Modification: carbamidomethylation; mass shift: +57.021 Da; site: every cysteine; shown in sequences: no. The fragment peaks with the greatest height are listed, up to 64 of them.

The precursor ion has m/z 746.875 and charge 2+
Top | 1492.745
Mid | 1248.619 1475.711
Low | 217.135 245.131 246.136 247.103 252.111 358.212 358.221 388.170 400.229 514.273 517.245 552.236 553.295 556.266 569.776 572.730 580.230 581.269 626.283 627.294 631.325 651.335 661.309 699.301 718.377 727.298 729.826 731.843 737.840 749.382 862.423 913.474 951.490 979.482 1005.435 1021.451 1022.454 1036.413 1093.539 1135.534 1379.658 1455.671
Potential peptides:
1. LMLLCNPHNPAGR (99%)
Molecular formula: C63H105N21O17S2; Calculated mass: 1491.7439 Da; Matched intensity: 71%; Bonds covered: 8 of 12; Protein: cysteine-S-conjugate beta-lyase (Amuc_1798, B2UN05); Location: 161-173; Species: Akkermansia muciniphila
Matched peaks:
217.135 a(2)+
245.131 b(2)+
358.212 b(3)+
400.229 y(4)+
514.273 y(5)+
631.325 b(5)+
651.335 y(6)+
862.423 y(8)+
951.490 a(8)+
979.482 b(8)+
1005.435 y(9)-NH3+
1022.454 y(9)+
1093.539 b(9)+
1135.534 y(10)+
1248.619 y(11)+
1379.658 y(12)+
1492.745 prec+

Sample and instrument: Sample species: Akkermansia muciniphila ATCC BAA-835. The sample was digested using trypsin. Which instrument? timsTOF Pro.